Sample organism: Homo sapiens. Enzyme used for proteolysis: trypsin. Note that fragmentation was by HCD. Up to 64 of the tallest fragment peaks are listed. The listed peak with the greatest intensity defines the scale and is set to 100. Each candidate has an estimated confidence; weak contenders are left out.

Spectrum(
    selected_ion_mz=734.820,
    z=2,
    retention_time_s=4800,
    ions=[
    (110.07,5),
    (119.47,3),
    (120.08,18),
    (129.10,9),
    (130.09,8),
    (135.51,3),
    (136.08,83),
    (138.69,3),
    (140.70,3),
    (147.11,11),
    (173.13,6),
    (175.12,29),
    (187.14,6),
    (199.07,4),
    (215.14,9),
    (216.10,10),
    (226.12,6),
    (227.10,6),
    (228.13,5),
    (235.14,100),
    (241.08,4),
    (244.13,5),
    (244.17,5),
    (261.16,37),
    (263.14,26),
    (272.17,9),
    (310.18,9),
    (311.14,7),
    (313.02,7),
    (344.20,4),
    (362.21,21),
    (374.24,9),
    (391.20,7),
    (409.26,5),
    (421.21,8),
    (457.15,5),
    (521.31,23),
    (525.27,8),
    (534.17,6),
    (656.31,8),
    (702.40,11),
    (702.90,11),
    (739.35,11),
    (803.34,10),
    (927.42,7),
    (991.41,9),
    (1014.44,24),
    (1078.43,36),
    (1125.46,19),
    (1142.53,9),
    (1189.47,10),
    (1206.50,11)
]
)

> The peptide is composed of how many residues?
Length: 12 residues.

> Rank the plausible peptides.
YVQSGMM[Oxidation]MSQYK (90%)

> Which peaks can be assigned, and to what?
y1-H2O (129.10), y1-NH3 (130.09), immonium Y (136.08), y1 (147.11), int. QS (216.10), int. VQ (228.13), a2 (235.14), b2 (263.14), y2 (310.18), b3 (391.20), y3-NH3 (421.21), y4 (525.27), y5 (656.31), y6-CH4SO (739.35), y6 (803.34), y8 (991.41), y9-CH4SO (1014.44), y9 (1078.43), y10-NH3 (1189.47), y10 (1206.50)

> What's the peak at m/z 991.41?
The ion y8 gives the peak at m/z 991.41; it corresponds to the last 8 residues (GMMMSQYK), charge 1+.

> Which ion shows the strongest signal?
It is a2 at m/z 235.14: the first 2 residues (YV), charge 1+, minus CO.

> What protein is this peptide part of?
Nipped-B-like protein (NIPBL, Q6KC79), residues 116 to 127.